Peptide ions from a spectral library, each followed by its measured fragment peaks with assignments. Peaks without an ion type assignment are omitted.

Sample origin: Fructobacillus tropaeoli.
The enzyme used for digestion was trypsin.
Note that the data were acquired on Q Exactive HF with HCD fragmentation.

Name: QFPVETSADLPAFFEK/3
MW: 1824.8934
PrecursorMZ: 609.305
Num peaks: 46
60.0450 107 immonium S
70.0658 347 immonium P
72.0814 144 immonium V
74.0606 82 y1++
84.0450 50 immonium E-H2O
84.0814 45 immonium K-NH3
86.0969 999 immonium L/I
88.0400 35 immonium D
101.0714 36 a1
102.0554 82 immonium E
120.0808 145 immonium F
129.1021 59 y1-H2O
130.0865 39 y1-NH3
131.0811 37 internal SA-CO
141.1020 50 internal PA-CO
147.1124 83 y1
159.0771 48 internal SA
169.0971 135 internal PA
169.1331 94 internal PV-CO
187.0717 25 internal AD
197.1283 78 internal PV
201.1231 61 internal VE-CO
229.1187 21 internal VE
248.1386 75 a2
258.1227 30 b2-H2O
258.1456 31 y2-H2O
267.1492 27 internal FF-CO
274.1031 62 internal SAD
276.1313 26 b2
276.1581 25 y2
277.1180 21 internal FE
295.1443 22 internal FF
316.1658 113 internal PAF
326.1708 129 internal PVE
356.1615 35 b3-NH3
369.6945 45 y6++
375.1522 30 internal TSAD
423.2235 93 y3
454.2440 31 b4-H2O
455.2317 32 b4-NH3
463.2346 34 internal PAFF
570.2895 64 y4
583.2866 24 b5-H2O
601.2922 24 b5
641.3283 46 y5
738.3816 183 y6
Chance of being right: 99%

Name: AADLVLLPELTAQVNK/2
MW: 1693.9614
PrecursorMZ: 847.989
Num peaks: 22
70.0658 158 immonium P
72.0814 205 immonium V
84.0452 75 immonium E-H2O
86.0970 999 immonium L/I
101.0714 137 immonium Q
129.1025 128 y1-H2O
143.0814 62 b2
147.1127 94 y1
258.1079 481 b3
261.1544 83 y2
300.1574 108 internal ADL
326.2434 77 internal LVL
340.1866 80 internal LPE
343.1983 238 y3-NH3
371.1916 427 b4
399.2207 167 internal ADLV
442.2646 127 a5
452.2491 54 b5-H2O
470.2618 276 b5
471.2581 60 y4-NH3
488.2865 62 y4
583.3397 194 b6
Chance of being right: 99%

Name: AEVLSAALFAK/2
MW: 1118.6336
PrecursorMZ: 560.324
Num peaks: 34
72.0813 527 immonium V
84.0449 31 immonium E-H2O
84.0813 50 immonium K-NH3
86.0969 371 immonium L/I
102.0554 146 immonium E
120.0808 60 immonium F
129.1023 59 y1-H2O
130.0860 32 y1-NH3
147.1130 72 y1
157.1331 14 internal AL-CO
159.0764 16 internal SA
173.0920 481 a2
185.1280 18 internal AL
185.1647 177 internal VL-CO
200.1400 22 y2-H2O
201.0869 999 b2
201.1222 57 y2-NH3
213.1596 80 internal VL
218.1499 89 y2
229.1190 22 internal EV
230.1129 72 internal SAA
256.1647 23 internal AAL
261.1589 19 internal LF
272.1604 50 a3
300.1548 257 b3
332.1964 25 internal ALF
343.1979 94 internal LSAA
365.2179 182 y3
403.2324 29 internal AALF
478.3007 73 y4
549.3380 62 y5
620.3798 63 y6
707.4084 179 y7
820.4890 54 y8
Chance of being right: 99%